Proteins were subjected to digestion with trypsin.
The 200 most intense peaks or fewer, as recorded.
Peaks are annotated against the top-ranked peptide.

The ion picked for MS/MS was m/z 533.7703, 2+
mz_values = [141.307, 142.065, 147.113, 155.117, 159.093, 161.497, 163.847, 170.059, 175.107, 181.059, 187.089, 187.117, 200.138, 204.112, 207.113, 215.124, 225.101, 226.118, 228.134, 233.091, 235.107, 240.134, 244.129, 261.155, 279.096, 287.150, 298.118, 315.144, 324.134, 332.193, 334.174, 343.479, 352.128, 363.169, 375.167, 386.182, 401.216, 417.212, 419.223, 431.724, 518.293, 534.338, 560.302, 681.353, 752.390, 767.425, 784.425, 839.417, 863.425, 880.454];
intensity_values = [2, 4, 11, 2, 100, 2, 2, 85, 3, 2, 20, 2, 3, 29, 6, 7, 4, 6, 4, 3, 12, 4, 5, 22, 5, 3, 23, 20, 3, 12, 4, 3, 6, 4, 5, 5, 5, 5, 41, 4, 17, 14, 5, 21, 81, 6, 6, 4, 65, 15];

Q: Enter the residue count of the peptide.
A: Peptide length = 9 residues.

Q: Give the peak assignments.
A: 147.113 (y(1) +K); 261.155 (y(2) +N); 332.193 (y(3) +A); 419.223 (y(4) +S); 518.293 (y(5) +V); 681.353 (y(6) +Y); 752.390 (y(7) +A); 880.454 (y(8) +Q); 315.144 (b(2) +WQ); 386.182 (b(3) +A); 244.129 (y(2)-NH3); 401.216 (y(4)-H2O); 863.425 (y(8)-NH3); 431.724 (y(8)-H2O^2); 298.118 (b(2)-NH3); 287.150 (a(2)); 207.113 (int. AY-CO); 235.107 (int. AY); 334.174 (int. AYV); 159.093 (imm W)

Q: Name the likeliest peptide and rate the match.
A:
1) WQAYVSANK (99%)

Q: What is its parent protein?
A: Probable alpha,alpha-trehalose-phosphate synthase [UDP-forming] 10 (TPS10, O80738), residues 177 to 185; it is shared, with other genes numbering 9.